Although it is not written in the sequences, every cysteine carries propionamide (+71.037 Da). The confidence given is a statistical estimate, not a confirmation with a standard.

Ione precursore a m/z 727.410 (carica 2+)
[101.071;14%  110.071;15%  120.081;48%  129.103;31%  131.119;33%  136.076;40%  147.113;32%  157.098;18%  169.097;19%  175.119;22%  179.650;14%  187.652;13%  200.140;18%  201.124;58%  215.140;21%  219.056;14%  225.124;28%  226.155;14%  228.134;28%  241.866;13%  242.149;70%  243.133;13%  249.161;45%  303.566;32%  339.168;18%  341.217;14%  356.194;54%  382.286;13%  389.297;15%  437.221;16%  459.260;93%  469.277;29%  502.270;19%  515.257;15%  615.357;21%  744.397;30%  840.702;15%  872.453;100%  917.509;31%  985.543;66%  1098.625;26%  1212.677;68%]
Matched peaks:
872.45 → y7
242.15 → b2
1212.68 → y10
985.54 → y8
356.19 → b3
744.40 → y6
469.28 → b4
228.13 → int NL
225.12 → b2-NH3
1098.63 → y9
175.12 → y1
215.14 → int EL-CO
615.36 → y5
502.27 → y4
339.17 → b3-NH3
200.14 → int NL-CO
101.07 → immonium Q
341.22 → int NLI
243.13 → int EL
Possible peptides:
#1 LQNLIQELQQAR 99%
Formula: C62H108N20O20; Calculated monoisotopic mass: 1452.8049 Da; Cleavages seen: 8 of 11; From protein: Calbindin (CALB1, P04467); Protein's organism: Bos taurus; Measured neutral mass: 1452.805 Da

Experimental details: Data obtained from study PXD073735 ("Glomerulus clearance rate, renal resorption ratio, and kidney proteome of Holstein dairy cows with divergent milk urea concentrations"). organism=Bos taurus. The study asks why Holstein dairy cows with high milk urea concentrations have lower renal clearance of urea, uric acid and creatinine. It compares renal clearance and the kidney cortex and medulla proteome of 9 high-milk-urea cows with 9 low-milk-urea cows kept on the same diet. Recorded for this sample: strain: German Holstein; material: kidney cortex and medulla; medium: total mixed ration, 15% crude protein. Digestion enzyme: trypsin. The experiment used Q Exactive HF as its mass spectrometer.